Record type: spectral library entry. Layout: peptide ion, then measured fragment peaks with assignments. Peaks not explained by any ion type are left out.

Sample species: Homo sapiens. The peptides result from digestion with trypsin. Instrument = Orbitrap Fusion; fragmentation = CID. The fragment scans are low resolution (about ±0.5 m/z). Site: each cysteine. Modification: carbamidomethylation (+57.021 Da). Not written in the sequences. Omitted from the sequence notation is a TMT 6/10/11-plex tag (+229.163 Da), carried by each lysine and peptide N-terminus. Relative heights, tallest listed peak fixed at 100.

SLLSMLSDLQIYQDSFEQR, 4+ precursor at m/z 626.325
432.08[16.59] y3
579.15[33.30] y4
666.49[11.29] y5
715.96[100.00] b11++
761.43[64.60] b5
762.38[14.31] b5 isotope
771.74[39.50] y12++
814.87[69.68] y13++
871.56[47.07] y14++
909.48[25.83] y7
1093.66[11.99] y18++
Conf.: 0.99

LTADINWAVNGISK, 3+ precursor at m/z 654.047
376.23[25.98] y1
377.15[4.26] y1 isotope
463.29[54.05] y2
464.33[11.24] y2 isotope
558.04[28.17] b8++
576.34[7.99] y3
577.52[1.55] y3 isotope
607.65[26.25] b9++
633.34[11.94] y4
648.29[8.81] prec-H2O+++
693.23[38.50] b11++
747.48[6.52] y5
748.36[2.71] y5 isotope
749.77[100.00] b12++
784.40[9.54] b13-H2O++ or b13-NH3++
792.77[13.33] b13++
857.41[3.08] b6
858.30[2.08] b6 isotope
1114.64[2.49] b8
1213.78[2.63] b9
Conf.: 0.99

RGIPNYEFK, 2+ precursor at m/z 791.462
376.29[14.04] y1
386.22[15.82] b1
426.37[4.53] b2-NH3
443.25[4.73] b2
523.27[37.87] y2
524.29[2.85] y2 isotope
528.34[10.82] a3
539.38[9.19] b3-NH3
556.29[17.48] b3
557.28[5.65] b3 isotope
634.41[2.92] y3-H2O
652.32[7.04] y3
750.33[2.72] b5-NH3
767.43[6.29] b5
782.86[100.00] prec-H2O++
815.45[7.15] y4
902.56[3.38] a6
930.47[5.96] b6
931.47[1.56] b6 isotope
1009.50[4.04] y6-NH3
1026.73[66.50] y6
1031.56[3.52] a7
1139.69[8.23] y7
1179.65[4.43] y8-NH3
1188.69[1.50] b8-H2O
1196.62[33.96] y8
1197.58[5.77] y8 isotope
1206.65[17.70] b8
Conf.: 0.99

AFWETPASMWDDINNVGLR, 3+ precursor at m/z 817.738
288.18[5.66] y2
345.18[55.68] y3
444.20[23.83] y4
445.25[6.84] y4 isotope
448.32[4.59] b2
558.38[18.97] y5
559.33[3.74] y5 isotope
601.56[18.85] y10++
616.99[42.55] b9-H2O++
672.36[46.99] y6
673.43[12.55] y6 isotope
719.17[24.27] b10++
763.40[21.92] b4
764.39[6.16] b4 isotope
785.48[13.52] y7
794.30[19.07] y14++
864.42[68.62] b5
865.53[27.85] b5 isotope
890.66[20.67] b13++
900.48[14.75] y8
901.53[8.40] y8 isotope
1004.36[20.49] b15++
1015.53[32.96] y9
1016.64[21.98] y9 isotope
1032.45[18.74] b7
1033.56[9.60] b7 isotope
1045.26[23.19] b16-H2O++
1053.94[100.00] b16++
1082.82[22.71] b17++
1101.58[9.80] b8-H2O
1102.65[8.42] b8-H2O isotope
1119.62[10.51] b8
1120.63[8.02] b8 isotope
1139.27[22.66] b18++
1184.59[8.16] y10-NH3
1185.67[4.16] y10-NH3 isotope
1201.62[28.08] y10
1202.57[16.16] y10 isotope
1232.69[4.57] b9-H2O
1250.65[31.16] b9
1251.67[22.63] b9 isotope
1332.68[3.05] y11
Conf.: 0.99